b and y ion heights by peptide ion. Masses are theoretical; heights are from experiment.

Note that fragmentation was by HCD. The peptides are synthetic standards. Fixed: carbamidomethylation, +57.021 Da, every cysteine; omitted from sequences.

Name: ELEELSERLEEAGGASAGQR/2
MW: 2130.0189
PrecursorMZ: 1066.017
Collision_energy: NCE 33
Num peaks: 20
175.119 53 y1
243.134 12 b2
372.177 24 b3
431.236 18 y4
501.219 24 b4
518.268 12 y5
646.327 18 y7
651.331 100 y13^2
703.348 24 y8
759.369 18 y15^2
774.385 88 y9
815.911 82 y16^2
880.432 100 y17^2
903.428 59 y10
986.479 35 b8
1001.495 88 y19^2
1032.470 35 y11
1145.555 35 y12
1228.606 29 b10
1357.648 47 b11

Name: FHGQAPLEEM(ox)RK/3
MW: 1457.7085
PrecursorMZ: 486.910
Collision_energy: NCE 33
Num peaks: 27
147.113 6 y1
225.628 6 y3^2
235.611 1 b4^2
271.130 4 b5^2
285.135 100 b2
290.150 7 y4^2
303.214 4 y2
319.656 36 b6^2
342.156 8 b3
354.671 7 y5^2
411.213 4 y6^2
450.249 14 y3
459.739 72 y7^2
470.215 16 b4
495.258 27 y8^2
541.252 97 b5
559.287 2 y9^2
579.292 32 y4
587.798 54 y10^2
638.305 4 b6
656.327 8 y11^2
708.334 45 y5
751.389 8 b7
821.419 15 y6
880.431 2 b8
918.471 24 y7
989.508 7 y8

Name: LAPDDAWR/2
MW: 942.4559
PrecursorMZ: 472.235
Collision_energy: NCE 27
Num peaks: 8
185.128 7 b2
380.175 100 y6^2
415.693 3 y7^2
432.235 3 y3
547.262 8 y4
662.289 12 y5
759.342 29 y6
830.379 2 y7

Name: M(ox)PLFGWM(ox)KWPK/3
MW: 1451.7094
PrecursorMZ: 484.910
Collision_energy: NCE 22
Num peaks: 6
244.166 25 y2
474.742 33 y7^2
548.276 92 y8^2
558.340 8 y4
604.818 42 y9^2
653.344 100 y10^2

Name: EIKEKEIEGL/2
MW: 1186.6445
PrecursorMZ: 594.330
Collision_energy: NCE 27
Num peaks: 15
132.102 36 y1
189.123 55 y2
243.134 36 b2
318.166 18 y3
473.266 100 y8^2
500.271 36 b4
529.808 64 y9^2
628.366 9 b5
688.388 27 y6
757.409 18 b6
817.430 55 y7
870.493 27 b7
945.525 64 y8
999.536 18 b8
1056.557 9 b9

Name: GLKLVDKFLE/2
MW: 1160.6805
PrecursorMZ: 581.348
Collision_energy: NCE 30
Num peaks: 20
148.060 38 y1
171.113 15 b2
261.145 37 y2
299.208 17 b3
408.213 6 y3
412.292 65 b4
451.279 18 b8^2
496.295 100 y8^2
507.821 46 b9^2
511.360 27 b5
536.308 17 y4
552.837 7 y9^2
626.387 15 b6
651.335 39 y5
750.403 67 y6
754.482 12 b7
863.487 68 y7
901.551 30 b8
991.582 16 y8
1014.635 12 b9

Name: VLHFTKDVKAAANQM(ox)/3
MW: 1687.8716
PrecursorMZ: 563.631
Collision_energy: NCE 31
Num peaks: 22
166.053 100 y1
213.160 24 b2
294.112 13 y2
350.219 68 b3
363.719 3 b6^2
408.155 3 y3
421.232 10 b7^2
470.766 4 b8^2
497.287 17 b4
534.814 9 b9^2
570.332 13 b10^2
598.335 10 b5
605.851 13 b11^2
641.369 22 b12^2
670.337 4 y12^2
698.391 31 b13^2
726.430 5 b6
738.867 6 y13^2
762.420 14 b14^2
841.457 16 b7
940.525 10 b8
1068.620 3 b9

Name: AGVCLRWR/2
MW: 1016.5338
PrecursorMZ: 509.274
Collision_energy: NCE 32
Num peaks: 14
129.066 16 b2
175.119 100 y1
228.134 27 b3
315.695 11 y4^2
361.198 49 y2
388.165 15 b4
395.711 20 y5^2
445.245 24 y6^2
473.756 36 y7^2
517.299 7 y3
630.383 11 y4
657.350 56 b6
790.414 18 y5
843.429 25 b7

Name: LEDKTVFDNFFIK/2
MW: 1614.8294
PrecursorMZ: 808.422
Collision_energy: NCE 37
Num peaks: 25
147.113 100 y1
243.134 60 b2
260.197 79 y2
358.161 31 b3
407.265 61 y3
474.737 2 b8^2
486.256 19 b4
531.759 5 b9^2
554.334 30 y4
587.304 42 b5
605.293 3 b10^2
629.845 3 y10^2
668.377 48 y5
686.372 15 b6
687.359 6 y11^2
783.404 28 y6
833.440 11 b7
930.472 60 y7
948.467 13 b8
1029.540 32 y8
1062.510 19 b9
1130.588 42 y9
1209.579 8 b10
1356.647 4 b11
1373.710 5 y11

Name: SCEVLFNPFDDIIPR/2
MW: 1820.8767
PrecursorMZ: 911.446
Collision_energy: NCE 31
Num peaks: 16
175.119 8 y1
248.070 38 b2
272.172 36 y2
377.113 71 b3
385.256 13 y3
476.181 38 b4
498.340 24 y4
589.265 12 b5
613.367 25 y5
728.394 8 y6
850.376 7 b7
972.515 100 y8
1086.558 62 y9
1233.626 69 y10
1346.710 37 y11
1445.779 11 y12

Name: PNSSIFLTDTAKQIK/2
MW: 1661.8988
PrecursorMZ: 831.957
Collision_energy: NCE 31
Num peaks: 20
147.113 44 y1
212.103 63 b2
260.197 26 y2
299.135 52 b3
386.167 33 b4
388.255 15 y3
499.251 19 b5
516.350 11 y4
646.320 22 b6
688.435 15 y6
702.362 15 b13^2
759.404 15 b7
803.462 48 y7
904.510 70 y8
975.478 15 b9
1017.594 63 y9
1164.662 100 y10
1277.746 22 y11
1364.778 11 y12
1451.810 19 y13

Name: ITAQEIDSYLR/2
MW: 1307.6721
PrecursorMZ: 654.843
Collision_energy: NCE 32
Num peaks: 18
175.119 16 y1
215.139 41 b2
286.176 3 b3
288.203 7 y2
383.708 2 y6^2
414.235 6 b4
451.266 7 y3
512.259 7 y8^2
538.298 50 y4
543.277 6 b5
547.777 2 y9^2
598.301 1 y10^2
653.325 62 y5
766.409 67 y6
895.452 100 y7
1023.511 42 y8
1094.548 87 y9
1195.595 31 y10

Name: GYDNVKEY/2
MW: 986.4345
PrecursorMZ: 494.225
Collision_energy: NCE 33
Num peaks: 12
182.081 62 y1
221.092 49 b2
311.124 8 y2
336.119 18 b3
439.219 100 y3
450.162 7 b4
465.714 2 y7^2
538.287 21 y4
549.230 8 b5
652.330 21 y5
767.357 54 y6
806.368 14 b7